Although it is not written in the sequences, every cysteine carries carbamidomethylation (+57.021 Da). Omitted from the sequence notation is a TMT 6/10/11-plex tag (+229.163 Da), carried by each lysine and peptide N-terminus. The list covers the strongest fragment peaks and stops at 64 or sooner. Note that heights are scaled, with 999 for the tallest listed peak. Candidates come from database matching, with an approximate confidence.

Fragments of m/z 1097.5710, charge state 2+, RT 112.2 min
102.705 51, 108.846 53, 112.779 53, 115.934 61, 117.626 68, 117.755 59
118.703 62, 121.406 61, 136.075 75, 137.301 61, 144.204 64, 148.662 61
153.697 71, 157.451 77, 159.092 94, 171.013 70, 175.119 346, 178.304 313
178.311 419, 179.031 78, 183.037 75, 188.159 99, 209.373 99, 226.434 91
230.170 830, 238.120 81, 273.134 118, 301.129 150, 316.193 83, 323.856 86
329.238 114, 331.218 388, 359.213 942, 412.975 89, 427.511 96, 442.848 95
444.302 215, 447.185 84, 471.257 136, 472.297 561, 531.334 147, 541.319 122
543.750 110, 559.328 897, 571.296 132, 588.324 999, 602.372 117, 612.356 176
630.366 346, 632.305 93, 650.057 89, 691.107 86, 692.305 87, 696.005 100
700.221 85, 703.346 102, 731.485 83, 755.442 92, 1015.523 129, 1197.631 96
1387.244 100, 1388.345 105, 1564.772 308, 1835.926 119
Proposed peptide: EISAPGSSGLSIYDNWIR
Conf.: 0.90
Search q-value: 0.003
From protein: Aminopeptidase NAALADL1 (Naaladl1, Q7M758)
Residues: 477-494
Measured neutral mass: 2193.127 Da
Residues the ladder does not order: P5-G9, L10-Y13, N15-I17
Marked peaks:
| m/z | ion |
|---|---|
| 588.324 | y(4) |
| 359.213 | b(1) |
| 559.328 | b(3) |
| 230.170 | whole tag |
| 472.297 | b(2) |
| 331.218 | a(1) |
| 630.366 | b(4) |
| 175.119 | y(1) |
| 1564.772 | y(14) |
| 444.302 | a(2) |
| 612.356 | b(4)-18 |
| 301.129 | internal NW |
| 531.334 | a(3) |
| 571.296 | y(4)-17 |
| 1015.523 | b(9) |
| 541.319 | b(3)-18 |
| 1835.926 | y(17) |
| 273.134 | internal NW-28 |
| 602.372 | a(4) |
| 703.346 | y(5) |
| 1197.631 | b(11)-18 |
| 159.092 | imm. W |
| 136.075 | imm. Y |

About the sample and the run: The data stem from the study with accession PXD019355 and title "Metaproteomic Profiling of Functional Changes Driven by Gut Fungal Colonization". The sample originates from Mus musculus. The sample: material: jejunal tissue. The digest was prepared with trypsin. MS/MS on Orbitrap Fusion Lumos, fragmentation by HCD.